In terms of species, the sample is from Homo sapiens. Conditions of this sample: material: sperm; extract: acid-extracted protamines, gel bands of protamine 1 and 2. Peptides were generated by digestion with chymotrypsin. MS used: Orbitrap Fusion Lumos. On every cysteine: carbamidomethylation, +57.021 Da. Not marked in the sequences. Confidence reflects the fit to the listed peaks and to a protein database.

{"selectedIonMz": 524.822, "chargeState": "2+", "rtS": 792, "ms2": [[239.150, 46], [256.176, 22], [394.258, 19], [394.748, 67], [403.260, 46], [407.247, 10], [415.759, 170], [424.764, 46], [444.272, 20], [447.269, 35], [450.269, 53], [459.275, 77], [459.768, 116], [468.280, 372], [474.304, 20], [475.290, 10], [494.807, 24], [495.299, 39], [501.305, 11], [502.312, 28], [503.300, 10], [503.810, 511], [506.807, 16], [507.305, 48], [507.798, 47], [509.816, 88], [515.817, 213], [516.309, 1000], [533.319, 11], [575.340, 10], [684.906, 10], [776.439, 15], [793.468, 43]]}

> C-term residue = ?
That is leucine or isoleucine (L/I).

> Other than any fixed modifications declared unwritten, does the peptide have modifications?
The answer is no.

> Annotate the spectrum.
239.150 [b2-NH3], 256.176 [b2], 407.247 [b6-NH3^2], 415.759 [b6^2], 450.269 [b7-H2O^2], 459.275 [b7^2], 474.304 [y4], 475.290 [y7^2], 515.817 [parent-H2O^2], 516.309 [parent-NH3^2], 575.340 [b4], 776.439 [y6-NH3], 793.468 [y6]

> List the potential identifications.
VRYRVRSL [0.99]